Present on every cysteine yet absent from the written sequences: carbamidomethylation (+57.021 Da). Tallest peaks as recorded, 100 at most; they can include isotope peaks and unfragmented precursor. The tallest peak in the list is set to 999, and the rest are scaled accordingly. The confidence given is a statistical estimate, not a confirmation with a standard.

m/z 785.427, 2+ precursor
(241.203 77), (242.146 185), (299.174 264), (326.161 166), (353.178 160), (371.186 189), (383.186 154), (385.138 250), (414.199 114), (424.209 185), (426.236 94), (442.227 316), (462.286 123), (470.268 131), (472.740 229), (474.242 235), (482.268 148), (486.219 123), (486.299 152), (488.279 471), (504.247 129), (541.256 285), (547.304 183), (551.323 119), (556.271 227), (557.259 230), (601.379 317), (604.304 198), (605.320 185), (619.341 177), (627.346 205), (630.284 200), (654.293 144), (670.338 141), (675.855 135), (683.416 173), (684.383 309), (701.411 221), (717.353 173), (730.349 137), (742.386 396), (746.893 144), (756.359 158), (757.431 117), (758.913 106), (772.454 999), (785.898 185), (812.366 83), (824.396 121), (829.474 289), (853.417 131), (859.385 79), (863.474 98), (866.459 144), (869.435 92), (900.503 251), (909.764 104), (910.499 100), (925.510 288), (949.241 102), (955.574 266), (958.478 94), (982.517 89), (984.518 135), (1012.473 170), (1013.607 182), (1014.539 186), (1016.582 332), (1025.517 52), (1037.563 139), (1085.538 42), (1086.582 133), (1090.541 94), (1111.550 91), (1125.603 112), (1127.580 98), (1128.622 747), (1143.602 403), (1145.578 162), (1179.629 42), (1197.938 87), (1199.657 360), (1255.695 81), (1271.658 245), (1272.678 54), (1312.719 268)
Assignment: EQIADLQAQIAELK
Confidence in the match: fairly high
Molecular formula: C68H116N18O24 | Explained intensity: 28% | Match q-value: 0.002 | Protein: Myosin-11 (Myh11, O08638) | Position in protein: 1069-1082 | Cleavage: one end was not made by the enzyme | Stretches of unproven order: E1-Q2, Q9-K14
Labelled peaks:
353.178	b3-H2O
371.186	b3
442.227	b4
557.259	b5
670.338	b6
683.416	y6-H2O
684.383	y6-NH3
701.411	y6
772.454	y7
869.435	b8
900.503	y8
1013.607	y9
1128.622	y10
1199.657	y11
1312.719	y12

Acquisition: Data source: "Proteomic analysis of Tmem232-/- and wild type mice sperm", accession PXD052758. Taxon: Mus musculus. Experimental condition: material: sperm from caudal epididymis; time: 8 weeks old; multiplexed genotypes: Tmem232 knockout and wild type. Peptides were produced with trypsin as the protease. Instrument = timsTOF Pro. Note that fragments of known charge are reported as if singly charged.